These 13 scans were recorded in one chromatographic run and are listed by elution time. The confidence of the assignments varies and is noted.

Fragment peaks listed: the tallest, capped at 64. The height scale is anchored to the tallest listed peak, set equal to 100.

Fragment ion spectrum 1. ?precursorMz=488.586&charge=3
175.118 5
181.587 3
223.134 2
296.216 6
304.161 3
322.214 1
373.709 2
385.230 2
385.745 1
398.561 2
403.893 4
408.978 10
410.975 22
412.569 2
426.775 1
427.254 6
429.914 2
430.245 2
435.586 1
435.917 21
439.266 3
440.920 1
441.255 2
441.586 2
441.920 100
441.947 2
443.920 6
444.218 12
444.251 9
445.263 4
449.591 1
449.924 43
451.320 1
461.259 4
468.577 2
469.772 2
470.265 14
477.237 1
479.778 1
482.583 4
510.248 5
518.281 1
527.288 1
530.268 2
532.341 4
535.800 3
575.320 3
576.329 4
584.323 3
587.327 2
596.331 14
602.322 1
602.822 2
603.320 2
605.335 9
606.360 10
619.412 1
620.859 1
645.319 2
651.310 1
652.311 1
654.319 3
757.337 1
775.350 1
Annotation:
ion	m/z
y1	175.118
y3(2+)	223.134
b3-H3PO4(2+)	322.214
y3-H2O	427.254
b4-NH3(2+)	444.218
y3	445.263
b5-H3PO4(2+)	461.259
prec-H2O(3+)	482.583
b5(2+)	510.248
b6-H3PO4(2+)	518.281
b7-H3PO4(2+)	596.331
b7(2+)	645.319
Possible sequences:
  (tmtpro)-RLS(ph)YDNRR [fairly confident]
Elemental formula: C52[13C]7H100N19[15N]2O20P
Intensity explained: 16%
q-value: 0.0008
Order not shown by the fragments: R1-D5, N6-R7

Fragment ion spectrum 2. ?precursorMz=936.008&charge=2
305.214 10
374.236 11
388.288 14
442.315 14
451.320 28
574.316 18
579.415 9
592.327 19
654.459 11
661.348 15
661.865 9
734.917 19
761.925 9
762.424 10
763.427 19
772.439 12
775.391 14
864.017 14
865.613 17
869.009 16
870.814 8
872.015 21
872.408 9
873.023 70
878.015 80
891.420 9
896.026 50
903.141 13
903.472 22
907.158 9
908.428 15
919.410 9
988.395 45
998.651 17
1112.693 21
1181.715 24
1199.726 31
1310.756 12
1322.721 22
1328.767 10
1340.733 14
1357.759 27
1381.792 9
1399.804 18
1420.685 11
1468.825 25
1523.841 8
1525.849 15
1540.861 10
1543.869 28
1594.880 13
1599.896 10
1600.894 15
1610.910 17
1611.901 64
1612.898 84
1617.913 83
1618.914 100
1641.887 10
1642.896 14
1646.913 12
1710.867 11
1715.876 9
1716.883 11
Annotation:
ion	m/z
cleaved tag	305.214
y1	451.320
b3-H3PO4	574.316
b4-H3PO4	661.348
b7-H3PO4(2+)	661.865
b5-H3PO4	775.391
y2-H2O	865.613
b6	988.395
y3	998.651
y4	1112.693
y5-H2O	1181.715
y5	1199.726
y6-H2O	1310.756
b7-H3PO4	1322.721
y6	1328.767
y7-H2O	1381.792
y7	1399.804
Possible sequences:
  (tmtpro)-S(ph)AESNDK(tmtpro)K(tmtpro) [confident]
Elemental formula: C58[13C]21H135N14[15N]6O28P
Intensity explained: 23%
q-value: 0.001
Order not shown by the fragments: none

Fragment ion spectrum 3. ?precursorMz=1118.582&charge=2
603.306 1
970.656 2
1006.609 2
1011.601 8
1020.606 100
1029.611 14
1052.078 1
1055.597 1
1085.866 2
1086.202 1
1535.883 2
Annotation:
ion	m/z
b3-H3PO4	603.306
y3	970.656
y7	1535.883
Possible sequences:
  (tmtpro)-S(ph)NDRLS(ph)ESK(tmtpro)K(tmtpro) [tentative]

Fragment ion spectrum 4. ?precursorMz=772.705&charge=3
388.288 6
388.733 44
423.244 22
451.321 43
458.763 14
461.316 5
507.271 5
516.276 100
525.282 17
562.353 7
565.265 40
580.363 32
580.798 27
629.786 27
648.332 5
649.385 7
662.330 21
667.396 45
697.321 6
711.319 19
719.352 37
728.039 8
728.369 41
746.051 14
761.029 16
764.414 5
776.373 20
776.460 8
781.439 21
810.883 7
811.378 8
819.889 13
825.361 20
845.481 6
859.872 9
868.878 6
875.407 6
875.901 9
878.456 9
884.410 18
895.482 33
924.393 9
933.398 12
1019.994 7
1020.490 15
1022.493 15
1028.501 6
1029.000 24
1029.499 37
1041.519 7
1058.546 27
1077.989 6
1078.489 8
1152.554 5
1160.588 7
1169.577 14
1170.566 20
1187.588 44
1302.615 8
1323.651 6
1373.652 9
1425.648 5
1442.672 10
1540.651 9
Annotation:
ion	m/z
b4(2+)	388.733
b5-H3PO4(2+)	423.244
y1	451.321
b6-H3PO4(2+)	458.763
b1	461.316
b7-H3PO4(2+)	516.276
y2-H2O	562.353
b7(2+)	565.265
y2	580.363
b8-H3PO4(2+)	580.798
b8(2+)	629.786
y3-H2O	649.385
b9-H3PO4(2+)	662.330
y3	667.396
b9(2+)	711.319
b10-H3PO4(2+)	719.352
y4-NH3	764.414
b11-H3PO4(2+)	776.373
b4	776.460
y4	781.439
b12-H3PO4(2+)	819.889
b11(2+)	825.361
b5-H3PO4	845.481
b12-H2O(2+)	859.872
b12(2+)	868.878
y5-NH3	878.456
b13-H3PO4(2+)	884.410
y5	895.482
b13-H2O(2+)	924.393
b13(2+)	933.398
y6-NH3	1041.519
y6	1058.546
b8-H3PO4	1160.588
y7-H2O	1169.577
y7-NH3	1170.566
y7	1187.588
y8	1302.615
b9-H3PO4	1323.651
y9	1373.652
y10-H3PO4	1442.672
y10	1540.651
Possible sequences:
  (tmtpro)-RISDS(ph)ADEYNNSEK(tmtpro) [confident]
Elemental formula: C81[13C]14H153N22[15N]4O38P
Intensity explained: 75%
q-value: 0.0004
Order not shown by the fragments: I2-D4

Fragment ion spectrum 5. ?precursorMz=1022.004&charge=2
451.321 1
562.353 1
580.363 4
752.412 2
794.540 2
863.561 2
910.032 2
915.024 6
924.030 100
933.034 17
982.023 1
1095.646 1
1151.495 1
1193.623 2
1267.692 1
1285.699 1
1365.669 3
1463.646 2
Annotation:
ion	m/z
y1	451.321
y2-H2O	562.353
y2	580.363
y4	752.412
b2	794.540
b3-H3PO4	863.561
y7-H3PO4	1151.495
b5-H3PO4	1193.623
b7-H3PO4	1365.669
b7	1463.646
Possible sequences:
  (tmtpro)-GK(tmtpro)S(ph)YS(ph)GDEK(tmtpro) [leaning]
  (tmtpro)-GK(tmtpro)S(ph)Y(ph)SGDEK(tmtpro) [doubtful]
  (tmtpro)-GK(tmtpro)SY(ph)S(ph)GDEK(tmtpro) [doubtful]

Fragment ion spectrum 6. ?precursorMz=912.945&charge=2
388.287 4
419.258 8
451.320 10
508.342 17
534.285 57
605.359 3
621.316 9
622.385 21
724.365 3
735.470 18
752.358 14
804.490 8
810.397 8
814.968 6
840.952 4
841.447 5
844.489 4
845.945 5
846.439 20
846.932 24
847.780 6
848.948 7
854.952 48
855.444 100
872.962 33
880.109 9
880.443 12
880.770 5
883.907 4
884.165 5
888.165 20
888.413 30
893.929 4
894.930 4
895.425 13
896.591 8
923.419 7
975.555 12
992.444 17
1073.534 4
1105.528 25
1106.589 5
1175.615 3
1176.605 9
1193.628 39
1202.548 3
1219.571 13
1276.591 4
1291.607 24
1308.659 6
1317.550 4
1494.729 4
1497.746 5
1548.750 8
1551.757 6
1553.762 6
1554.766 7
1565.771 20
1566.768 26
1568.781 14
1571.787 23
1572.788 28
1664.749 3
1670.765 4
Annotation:
ion	m/z
b1	419.258
y1	451.320
y2	508.342
b2	534.285
y3-NH3	605.359
b3	621.316
y3	622.385
a4	724.365
y4	735.470
b4	752.358
y5-H3PO4	804.490
a6	895.425
b6	923.419
y7-H3PO4	975.555
b7-H3PO4	992.444
y7	1073.534
b8-H3PO4	1105.528
y8-H3PO4	1106.589
y9-H3PO4	1193.628
b9-H3PO4	1219.571
b10-H3PO4	1276.591
y9	1291.607
y10-H3PO4	1308.659
b9	1317.550
Possible sequences:
  (tmtpro)-NDSMNGS(ph)INGK(tmtpro) [confident]
Elemental formula: C59[13C]14H124N17[15N]4O28PS
Intensity explained: 39%
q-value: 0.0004
Order not shown by the fragments: N5-G6

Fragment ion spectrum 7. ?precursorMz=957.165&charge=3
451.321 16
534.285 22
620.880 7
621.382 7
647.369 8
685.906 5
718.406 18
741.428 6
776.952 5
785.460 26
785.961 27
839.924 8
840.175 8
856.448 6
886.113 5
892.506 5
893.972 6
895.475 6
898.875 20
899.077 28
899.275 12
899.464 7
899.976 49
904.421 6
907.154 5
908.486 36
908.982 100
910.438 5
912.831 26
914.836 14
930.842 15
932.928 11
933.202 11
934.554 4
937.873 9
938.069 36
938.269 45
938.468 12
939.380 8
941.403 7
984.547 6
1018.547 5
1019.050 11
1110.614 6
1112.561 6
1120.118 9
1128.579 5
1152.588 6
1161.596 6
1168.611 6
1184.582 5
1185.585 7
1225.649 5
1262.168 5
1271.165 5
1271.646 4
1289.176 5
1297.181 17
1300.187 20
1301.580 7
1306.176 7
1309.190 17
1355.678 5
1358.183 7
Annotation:
ion	m/z
y1	451.321
b2	534.285
y5(2+)	620.880
y5(2+)+i	621.382
b3	647.369
b4	718.406
y8-NH3(2+)	776.952
y8(2+)	785.460
y8(2+)+i	785.961
y15(2+)	1168.611
Possible sequences:
  (tmtpro)-NDLAS(ph)SVNDSIENENK(tmtpro)K(tmtpro) [tentative]
  (tmtpro)-NDLASS(ph)VNDSIENENK(tmtpro)K(tmtpro) [doubtful]

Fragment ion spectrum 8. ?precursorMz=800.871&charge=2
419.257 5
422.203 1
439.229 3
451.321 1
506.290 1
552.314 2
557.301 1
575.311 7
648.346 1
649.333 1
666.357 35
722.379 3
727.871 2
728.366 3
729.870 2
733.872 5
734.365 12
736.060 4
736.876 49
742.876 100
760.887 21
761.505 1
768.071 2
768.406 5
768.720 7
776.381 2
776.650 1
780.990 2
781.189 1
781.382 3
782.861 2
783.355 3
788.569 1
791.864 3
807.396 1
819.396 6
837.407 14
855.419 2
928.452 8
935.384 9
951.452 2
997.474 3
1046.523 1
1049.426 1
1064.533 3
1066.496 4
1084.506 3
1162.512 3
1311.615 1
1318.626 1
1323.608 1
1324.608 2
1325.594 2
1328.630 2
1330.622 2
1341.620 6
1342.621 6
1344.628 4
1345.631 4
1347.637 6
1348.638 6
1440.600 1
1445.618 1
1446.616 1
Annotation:
ion	m/z
b1	419.257
y3-NH3	422.203
y3	439.229
b2	506.290
y4	552.314
b3-H3PO4	575.311
y5-H2O	648.346
y5-NH3	649.333
y5	666.357
b4-H3PO4	722.379
y6	781.382
prec-H2O(2+)	791.864
b5-H3PO4	837.407
y7	928.452
b5	935.384
b6-H3PO4	951.452
y8-H3PO4	997.474
b6	1049.426
b7-H3PO4	1064.533
y9-H3PO4	1084.506
b7	1162.512
Possible sequences:
  (tmtpro)-NSS(ph)FDNIYTR [confident]
Elemental formula: C60[13C]7H103N16[15N]2O25P
Intensity explained: 28%
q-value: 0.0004
Order not shown by the fragments: Y8-R10

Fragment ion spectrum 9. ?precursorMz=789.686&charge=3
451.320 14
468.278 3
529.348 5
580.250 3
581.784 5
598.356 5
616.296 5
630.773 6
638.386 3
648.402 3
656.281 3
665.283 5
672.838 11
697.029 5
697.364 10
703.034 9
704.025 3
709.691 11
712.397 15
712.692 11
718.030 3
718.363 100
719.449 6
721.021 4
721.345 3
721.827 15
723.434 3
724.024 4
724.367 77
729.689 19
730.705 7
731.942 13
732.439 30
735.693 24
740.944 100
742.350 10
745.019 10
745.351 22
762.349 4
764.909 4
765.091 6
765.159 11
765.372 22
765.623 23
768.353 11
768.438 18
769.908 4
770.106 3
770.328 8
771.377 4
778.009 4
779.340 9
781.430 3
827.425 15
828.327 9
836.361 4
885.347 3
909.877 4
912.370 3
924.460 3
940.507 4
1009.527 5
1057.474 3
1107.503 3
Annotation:
ion	m/z
y1	451.320
b1	468.278
b7(2+)	580.250
b8-H3PO4(2+)	581.784
y2	598.356
b8(2+)	630.773
b3	638.386
y3-CH4SO	648.402
b9-H3PO4(2+)	665.283
y3	712.397
b10-H3PO4(2+)	721.827
prec-CH4SO(3+)	768.353
b11-H3PO4(2+)	779.340
y4	827.425
b11(2+)	828.327
b12-H3PO4(2+)	836.361
b12(2+)	885.347
b13-H3PO4(2+)	909.877
b6-H3PO4	924.460
y5	940.507
y6-H3PO4	1009.527
y6	1107.503
Possible sequences:
  (tmtpro)-YGLC(cam)GS(ph)HTS(ph)IDNM(ox)K(tmtpro) [fairly confident]
Elemental formula: C81[13C]14H155N21[15N]4O36P2S2
Intensity explained: 19%
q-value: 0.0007
Order not shown by the fragments: G2-L3, C4-H7

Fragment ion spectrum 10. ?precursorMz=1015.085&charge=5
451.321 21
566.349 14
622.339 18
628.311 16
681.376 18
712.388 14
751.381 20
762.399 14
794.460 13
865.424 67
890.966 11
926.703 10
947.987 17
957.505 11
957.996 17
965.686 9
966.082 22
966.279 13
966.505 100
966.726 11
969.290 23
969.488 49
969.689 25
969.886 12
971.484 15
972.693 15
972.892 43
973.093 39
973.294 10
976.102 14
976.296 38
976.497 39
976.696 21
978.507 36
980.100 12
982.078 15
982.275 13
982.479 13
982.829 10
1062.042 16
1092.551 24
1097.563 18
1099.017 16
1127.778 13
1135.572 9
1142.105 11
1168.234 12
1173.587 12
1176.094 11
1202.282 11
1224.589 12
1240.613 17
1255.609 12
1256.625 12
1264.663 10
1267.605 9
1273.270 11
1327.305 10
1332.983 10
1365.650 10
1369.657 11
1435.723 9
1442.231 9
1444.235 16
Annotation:
ion	m/z
y1	451.321
y2	566.349
b3	622.339
y3	681.376
b4	751.381
y4	794.460
b5	865.424
b6	978.507
b7	1092.551
b8	1255.609
b9	1369.657
Possible sequences:
  (tmtpro)-TSEENINYNSNNS(ph)NENS(ph)VQDK(tmtpro)K(tmtpro)SVEEHNIDDK(tmtpro) [doubtful]
  (tmtpro)-TSEENINYNSNNSNENS(ph)VQDK(tmtpro)K(tmtpro)S(ph)VEEHNIDDK(tmtpro) [doubtful]
  (tmtpro)-TSEENINYNSNNS(ph)NENSVQDK(tmtpro)K(tmtpro)S(ph)VEEHNIDDK(tmtpro) [doubtful]
  (tmtpro)-TSEENINYNS(ph)NNS(ph)NENSVQDK(tmtpro)K(tmtpro)SVEEHNIDDK(tmtpro) [doubtful]

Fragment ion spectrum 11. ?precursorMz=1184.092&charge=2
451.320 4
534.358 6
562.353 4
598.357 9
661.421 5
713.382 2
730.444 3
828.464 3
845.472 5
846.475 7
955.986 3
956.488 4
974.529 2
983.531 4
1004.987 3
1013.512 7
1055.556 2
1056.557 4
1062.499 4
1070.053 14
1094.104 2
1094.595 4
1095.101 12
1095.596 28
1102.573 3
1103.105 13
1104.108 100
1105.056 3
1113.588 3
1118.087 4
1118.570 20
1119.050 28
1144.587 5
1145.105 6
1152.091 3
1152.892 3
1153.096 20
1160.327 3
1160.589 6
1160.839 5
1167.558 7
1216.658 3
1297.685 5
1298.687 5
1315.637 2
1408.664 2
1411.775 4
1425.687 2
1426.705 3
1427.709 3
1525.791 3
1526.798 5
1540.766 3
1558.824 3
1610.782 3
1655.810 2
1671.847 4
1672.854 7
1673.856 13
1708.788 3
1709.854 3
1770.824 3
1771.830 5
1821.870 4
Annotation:
ion	m/z
y1	451.320
a3	534.358
b3	562.353
y2	598.357
b4	661.421
y3	713.382
b5-H3PO4	730.444
b8-H3PO4	1102.573
prec-CH4SO(2+)	1152.091
b13-H3PO4	1671.847
b13-H3PO4+i	1672.854
b13-H3PO4+2i	1673.856
Possible sequences:
  (tmtpro)-SGLVS(ph)NEELNNLDM(ox)K(tmtpro) [fairly confident]
Elemental formula: C84[13C]14H166N21[15N]4O37PS
Intensity explained: 14%
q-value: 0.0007
Order not shown by the fragments: S1-L3, S5-L12

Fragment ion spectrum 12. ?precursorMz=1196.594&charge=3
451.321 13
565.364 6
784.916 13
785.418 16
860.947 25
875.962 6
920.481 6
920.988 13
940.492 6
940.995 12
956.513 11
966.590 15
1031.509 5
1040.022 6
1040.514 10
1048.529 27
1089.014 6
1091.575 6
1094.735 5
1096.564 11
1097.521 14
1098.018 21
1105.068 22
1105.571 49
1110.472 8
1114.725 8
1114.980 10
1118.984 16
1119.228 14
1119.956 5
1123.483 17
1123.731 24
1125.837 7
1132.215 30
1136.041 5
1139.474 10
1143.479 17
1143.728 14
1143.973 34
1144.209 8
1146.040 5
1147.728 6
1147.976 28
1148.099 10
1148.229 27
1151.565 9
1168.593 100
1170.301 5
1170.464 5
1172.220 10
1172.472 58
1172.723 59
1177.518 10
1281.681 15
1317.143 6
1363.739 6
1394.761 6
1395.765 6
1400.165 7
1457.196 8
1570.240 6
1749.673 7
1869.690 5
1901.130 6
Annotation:
ion	m/z
y1	451.321
y2	565.364
b8(2+)	784.916
b8(2+)+i	785.418
b10-H3PO4(2+)	875.962
b11-H3PO4(2+)	940.492
b11-H3PO4(2+)+i	940.995
y5	956.513
b3	966.590
b13-H3PO4(2+)	1048.529
b13-NH3(2+)	1089.014
b13(2+)	1097.521
b13(2+)+i	1098.018
b14-H3PO4(2+)	1105.068
b14-H3PO4(2+)+i	1105.571
y7-NH3	1151.565
y7	1168.593
y8	1281.681
y9	1394.761
y9+i	1395.765
Possible sequences:
  (tmtpro)-NK(tmtpro)DEMLNDS(ph)LETDIIPDNNYNK(tmtpro) [fairly confident]
Elemental formula: C132[13C]21H247N32[15N]6O55PS
Intensity explained: 39%
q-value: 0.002
Order not shown by the fragments: N1-D3, E4-D8, S9-D13, P16-D17, N18-Y20

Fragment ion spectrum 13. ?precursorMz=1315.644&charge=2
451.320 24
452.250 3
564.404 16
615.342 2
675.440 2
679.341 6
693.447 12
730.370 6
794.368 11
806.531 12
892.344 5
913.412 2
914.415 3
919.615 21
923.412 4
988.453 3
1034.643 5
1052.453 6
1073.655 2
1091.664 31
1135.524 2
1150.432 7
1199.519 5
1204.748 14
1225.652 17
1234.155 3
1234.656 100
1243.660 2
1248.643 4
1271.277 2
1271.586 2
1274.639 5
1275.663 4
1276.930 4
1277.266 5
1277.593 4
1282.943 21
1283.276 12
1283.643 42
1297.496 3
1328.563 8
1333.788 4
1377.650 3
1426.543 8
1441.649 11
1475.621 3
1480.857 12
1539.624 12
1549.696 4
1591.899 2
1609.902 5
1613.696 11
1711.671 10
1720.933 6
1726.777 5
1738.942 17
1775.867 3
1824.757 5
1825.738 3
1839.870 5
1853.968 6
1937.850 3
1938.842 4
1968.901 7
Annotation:
ion	m/z
y1	451.320
b1	452.250
y2	564.404
y3-H2O	675.440
b4-H3PO4	679.341
y3	693.447
b5-H3PO4	794.368
y4	806.531
b5	892.344
y5	919.615
b6-H3PO4	923.412
y6	1034.643
b7-H3PO4	1052.453
y7-H2O	1073.655
y7	1091.664
b7	1150.432
b8-H3PO4	1199.519
y8	1204.748
prec-CH4SO(2+)	1283.643
b8	1297.496
b9-H3PO4	1328.563
y9	1333.788
b9	1426.543
b10-H3PO4	1441.649
b10-CH4SO	1475.621
y10	1480.857
b10	1539.624
y11-H2O	1591.899
y11	1609.902
b12-H3PO4	1613.696
b12	1711.671
y12-H2O	1720.933
b13-H3PO4	1726.777
y12	1738.942
b13	1824.757
b14-H3PO4	1839.870
y13	1853.968
b14	1937.850
b14+i	1938.842
b15-H3PO4	1968.901
Possible sequences:
  (tmtpro)-M(ox)TGS(ph)DEEFEIGDILEIK(tmtpro) [tentative]
  (tmtpro)-M(ox)T(ph)GSDEEFEIGDILEIK(tmtpro) [tentative]

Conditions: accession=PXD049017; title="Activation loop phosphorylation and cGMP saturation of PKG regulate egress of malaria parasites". The sample was sourced from Plasmodium falciparum 3D7. The study examines how stimulation loop phosphorylation (T695) and cGMP binding regulate the Plasmodium falciparum cGMP-dependent protein kinase PKG during egress. Schizonts from a PKG-GFP control line and rapamycin-treated T695A and T695E mutant lines were synchronised with compound 2, released for 15 minutes, and profiled by TMTpro 18-plex phosphoproteomics. All conditions are mixed in each run. Experimental condition: strain: 3D7; material: schizonts; treatment: compound 2 for 2 h then washout for 15 min; extract: phosphopeptides (SMOAC TiO2 and Fe-NTA), high pH reversed-phase fraction; tmt mix: PKG-GFP control, pkg T695A and pkg T695E lines (rapamycin treated), 3 biological x 2 technical replicates; fraction: 4. Digestion of the proteins employed trypsin. MS instrument: Orbitrap Eclipse | fragmentation: CID.